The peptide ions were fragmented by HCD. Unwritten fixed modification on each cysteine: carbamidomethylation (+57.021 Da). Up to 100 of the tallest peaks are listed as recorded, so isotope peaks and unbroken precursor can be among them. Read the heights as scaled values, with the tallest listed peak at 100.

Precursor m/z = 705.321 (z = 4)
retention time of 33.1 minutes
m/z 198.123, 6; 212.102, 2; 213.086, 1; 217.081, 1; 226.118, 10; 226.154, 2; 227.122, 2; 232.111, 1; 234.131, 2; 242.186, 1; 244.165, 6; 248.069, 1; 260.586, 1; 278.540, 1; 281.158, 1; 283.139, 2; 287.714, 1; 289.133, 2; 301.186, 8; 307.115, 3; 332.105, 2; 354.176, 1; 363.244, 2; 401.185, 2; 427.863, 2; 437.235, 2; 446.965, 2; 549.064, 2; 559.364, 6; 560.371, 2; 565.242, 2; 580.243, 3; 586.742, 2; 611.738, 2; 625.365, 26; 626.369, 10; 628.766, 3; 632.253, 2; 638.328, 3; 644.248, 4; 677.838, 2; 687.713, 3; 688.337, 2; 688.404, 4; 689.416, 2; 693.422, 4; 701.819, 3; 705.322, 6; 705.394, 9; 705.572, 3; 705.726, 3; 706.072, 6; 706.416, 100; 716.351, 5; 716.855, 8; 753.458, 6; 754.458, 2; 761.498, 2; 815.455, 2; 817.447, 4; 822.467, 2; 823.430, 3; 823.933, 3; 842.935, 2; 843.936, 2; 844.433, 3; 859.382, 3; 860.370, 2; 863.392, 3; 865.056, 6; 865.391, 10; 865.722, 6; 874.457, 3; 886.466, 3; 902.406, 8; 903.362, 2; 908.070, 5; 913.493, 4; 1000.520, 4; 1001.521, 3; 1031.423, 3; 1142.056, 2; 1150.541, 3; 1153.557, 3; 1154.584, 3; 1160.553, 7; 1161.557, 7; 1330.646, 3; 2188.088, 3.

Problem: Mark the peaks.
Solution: 198.123: a2, 226.118: b2, 226.154: y2-H2O, 227.122: b2 isotope, 244.165: y2, 283.139: b3, 301.186: y3, 354.176: b4, 625.365: y7, 626.369: y7 isotope, 628.766: b11++, 705.322: parent++++, 705.572: parent++++ isotope, 716.351: y14++, 716.855: y14++ isotope, 753.458: y8, 754.458: y8 isotope, 865.056: y24+++, 865.391: y24+++ isotope, 865.722: y24+++ 2nd isotope, 913.493: y9, 1000.520: y10, 1001.521: y10 isotope, 1160.553: y11, 1161.557: y11 isotope, 1330.646: y13

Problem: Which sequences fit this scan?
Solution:
1. PQGAVRDDCEQMTGLCSCKPGVAGPK (99%)

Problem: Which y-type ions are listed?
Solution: y2, y3, y7, y8, y9, y10, y11, y13, y14 and y24.

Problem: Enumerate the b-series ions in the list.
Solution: b2, b3, b4 and b11.